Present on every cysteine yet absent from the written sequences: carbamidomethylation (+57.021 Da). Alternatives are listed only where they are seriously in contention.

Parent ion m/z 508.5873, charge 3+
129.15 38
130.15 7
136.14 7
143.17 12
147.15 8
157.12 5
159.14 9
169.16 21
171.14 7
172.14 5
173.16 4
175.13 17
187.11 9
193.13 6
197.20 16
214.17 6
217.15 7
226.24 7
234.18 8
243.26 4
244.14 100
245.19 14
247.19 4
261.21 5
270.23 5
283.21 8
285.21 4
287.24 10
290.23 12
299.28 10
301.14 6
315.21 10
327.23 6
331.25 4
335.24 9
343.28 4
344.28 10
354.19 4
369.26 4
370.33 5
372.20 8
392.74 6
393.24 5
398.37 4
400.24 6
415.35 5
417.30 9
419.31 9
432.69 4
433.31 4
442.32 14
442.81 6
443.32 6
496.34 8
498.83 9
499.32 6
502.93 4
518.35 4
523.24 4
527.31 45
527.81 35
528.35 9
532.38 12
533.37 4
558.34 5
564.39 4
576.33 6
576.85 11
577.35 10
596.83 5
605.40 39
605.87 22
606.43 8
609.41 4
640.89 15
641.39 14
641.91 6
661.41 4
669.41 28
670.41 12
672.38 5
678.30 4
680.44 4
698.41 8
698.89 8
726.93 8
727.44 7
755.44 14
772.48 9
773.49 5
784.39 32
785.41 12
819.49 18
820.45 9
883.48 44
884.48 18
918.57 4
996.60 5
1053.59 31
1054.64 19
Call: AGDAGVGIVDHIEDR
How sure: firm
Modifications: none | Formula: C63H102N20O24 | Mass error: +1.6 ppm | Intensity explained: 54% | Protein: Argininosuccinate synthase (argG, A9A1K3) | Position in protein: 244-258 | Organism: Nitrosopumilus maritimus | Precursor neutral mass: 1522.740 Da | Stretches of unproven order: none
Peak assignments: 129.15 b2, 157.12 y1-H2O, 175.13 y1, 244.14 b3, 287.24 a4, 290.23 y2, 315.21 b4, 335.24 y5++, 354.19 b5-H2O, 372.20 b5, 419.31 y3, 442.32 y7++, 498.83 y8++, 527.31 y9++, 532.38 y4, 533.37 y4 13C, 576.85 y10++, 605.40 y11++, 640.89 y12++, 641.39 b8, 669.41 y5, 670.41 y5 13C, 698.41 y13++, 726.93 y14++, 784.39 y6, 785.41 y6 13C, 883.48 y7, 884.48 y7 13C, 996.60 y8, 1053.59 y9, 1054.64 y9 13C

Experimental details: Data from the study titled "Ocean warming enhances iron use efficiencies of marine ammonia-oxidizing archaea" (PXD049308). The sample under study is from Nitrosopumilus maritimus SCM1. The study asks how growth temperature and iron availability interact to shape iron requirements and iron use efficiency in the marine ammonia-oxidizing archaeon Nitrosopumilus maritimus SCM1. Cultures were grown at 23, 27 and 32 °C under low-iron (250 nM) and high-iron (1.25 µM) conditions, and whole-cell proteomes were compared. The sample: strain: SCM1; material: whole cells; medium: trace metal clean medium with 1 mM ammonia. The enzyme used for digestion was trypsin. The peptides were measured on Orbitrap Fusion. Fragment tolerance: 0.5 m/z.